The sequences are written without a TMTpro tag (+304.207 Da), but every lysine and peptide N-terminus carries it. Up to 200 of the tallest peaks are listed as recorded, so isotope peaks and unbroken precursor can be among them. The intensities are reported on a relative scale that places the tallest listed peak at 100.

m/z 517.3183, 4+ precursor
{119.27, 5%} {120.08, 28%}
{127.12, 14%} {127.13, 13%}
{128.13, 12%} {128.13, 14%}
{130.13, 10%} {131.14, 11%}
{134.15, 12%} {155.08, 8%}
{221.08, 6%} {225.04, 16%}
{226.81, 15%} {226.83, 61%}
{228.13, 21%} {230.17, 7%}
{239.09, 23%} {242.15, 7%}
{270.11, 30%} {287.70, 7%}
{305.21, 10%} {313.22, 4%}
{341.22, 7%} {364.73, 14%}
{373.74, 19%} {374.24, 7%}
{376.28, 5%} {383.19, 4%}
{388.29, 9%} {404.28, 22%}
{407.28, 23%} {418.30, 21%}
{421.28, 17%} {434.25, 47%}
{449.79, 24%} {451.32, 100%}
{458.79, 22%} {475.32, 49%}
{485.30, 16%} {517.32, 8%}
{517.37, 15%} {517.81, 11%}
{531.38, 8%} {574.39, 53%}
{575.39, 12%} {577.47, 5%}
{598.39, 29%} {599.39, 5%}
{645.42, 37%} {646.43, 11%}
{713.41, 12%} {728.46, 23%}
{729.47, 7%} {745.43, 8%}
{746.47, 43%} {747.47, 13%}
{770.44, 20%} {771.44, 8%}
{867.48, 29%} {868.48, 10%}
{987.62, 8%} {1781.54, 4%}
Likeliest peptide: VAVATIGAVLPGDFK
Probability correct: 99%
Modified residues: only the fixed ones
Molecular formula: C84[13C]14H162N18[15N]4O25
Calculated monoisotopic mass: 2065.2433 Da
Precursor mass error: +0.4 ppm
Share of listed intensity explained: 67%
Cleavages seen: 11 of 14
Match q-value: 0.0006
Order taken from the database: I6-A8, V9-L10
Marked peaks:
120.08: immonium F
127.12: reporter
127.13: reporter
128.13: reporter
128.13: reporter
130.13: reporter
131.14: reporter
134.15: reporter
155.08: int. PG
228.13: int. GAV
242.15: int. AVA
270.11: int. PGD
305.21: intact tag
341.22: int. IGAV
376.28: a1
383.19: int. LPGD
404.28: b1
434.25: y5(2+)
451.32: y1
475.32: b2
517.32: prec(4+)
574.39: b3
575.39: b3+i
598.39: y2
599.39: y2+i
645.42: b4
646.43: b4+i
713.41: y3
728.46: b5-H2O
729.47: b5-H2O+i
746.47: b5
747.47: b5+i
770.44: y4
771.44: y4+i
867.48: y5
868.48: y5+i
987.62: b8

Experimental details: Proteins were digested with trypsin. The spectra were recorded on Orbitrap Fusion Lumos.